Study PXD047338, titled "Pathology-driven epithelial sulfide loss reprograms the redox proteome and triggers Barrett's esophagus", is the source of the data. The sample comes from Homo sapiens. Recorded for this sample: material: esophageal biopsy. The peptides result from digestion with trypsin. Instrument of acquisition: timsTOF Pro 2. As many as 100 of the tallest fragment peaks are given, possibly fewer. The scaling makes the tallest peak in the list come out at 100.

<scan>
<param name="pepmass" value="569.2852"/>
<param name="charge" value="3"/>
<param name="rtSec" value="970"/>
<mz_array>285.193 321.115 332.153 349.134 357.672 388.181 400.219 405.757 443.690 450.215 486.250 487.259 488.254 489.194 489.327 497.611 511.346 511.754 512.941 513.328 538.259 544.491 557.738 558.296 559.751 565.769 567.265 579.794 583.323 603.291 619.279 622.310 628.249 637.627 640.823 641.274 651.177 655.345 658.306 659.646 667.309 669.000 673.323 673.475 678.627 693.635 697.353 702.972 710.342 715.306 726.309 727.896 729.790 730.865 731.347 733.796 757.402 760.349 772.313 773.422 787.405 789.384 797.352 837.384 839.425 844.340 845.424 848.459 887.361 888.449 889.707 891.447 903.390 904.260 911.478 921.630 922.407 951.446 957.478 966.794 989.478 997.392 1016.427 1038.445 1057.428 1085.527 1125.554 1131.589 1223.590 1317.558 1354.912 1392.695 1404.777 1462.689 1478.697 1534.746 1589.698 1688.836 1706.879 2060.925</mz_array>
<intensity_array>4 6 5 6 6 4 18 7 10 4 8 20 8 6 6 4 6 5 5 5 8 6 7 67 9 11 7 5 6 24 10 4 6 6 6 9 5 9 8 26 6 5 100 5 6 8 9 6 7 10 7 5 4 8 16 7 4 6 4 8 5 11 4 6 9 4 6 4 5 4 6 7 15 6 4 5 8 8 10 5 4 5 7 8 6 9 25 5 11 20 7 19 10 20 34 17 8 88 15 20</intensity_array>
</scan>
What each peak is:
y5 487.259
y6 +A 558.296
y7 +D 673.323
y10 +GNL 957.478
y11 +Q 1085.527
y14 +QQH 1478.697
y15 2+ +V 789.384
y13-NH3 2+ 667.309
b5-H2O 603.291
b6-H2O 731.347
b10-H2O 2+ 565.769
Best match: QVQQHQGNLDASGPAR (high)
Modifications: none | Theoretical neutral mass: 1704.8292 Da | Bonds covered: 7 of 15 | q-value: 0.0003 | Observed mass: 1704.834 Da